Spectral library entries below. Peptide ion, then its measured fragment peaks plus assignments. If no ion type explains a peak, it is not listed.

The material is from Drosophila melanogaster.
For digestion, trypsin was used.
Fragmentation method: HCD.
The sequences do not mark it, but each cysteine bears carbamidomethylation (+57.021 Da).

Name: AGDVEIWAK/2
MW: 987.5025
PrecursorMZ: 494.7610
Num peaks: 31
101.072 370 a2
129.067 607 b2
129.103 538 y1-H2O
130.087 273 y1-NH3
147.113 419 y1
159.092 315 imm W
173.057 80 GD internal
187.108 539 DV-CO internal
200.140 89 y2-H2O
201.124 119 y2-NH3
215.104 141 DV internal
218.151 520 y2
229.119 175 VE internal
243.135 105 EI internal
244.094 984 b3
272.125 85 GDV internal
315.167 239 y5-NH3++
342.203 98 VEI internal
344.146 253 DVE internal
401.168 132 GDVE internal
404.231 711 y3
411.205 103 EIW-H2O internal
429.215 109 EIW internal
457.231 105 DVEI internal
517.316 579 y4
628.348 133 y5-H2O
646.358 999 y5
728.398 224 y6-NH3
745.428 379 y6
860.457 373 y7
917.477 453 y8
Confidence: almost certain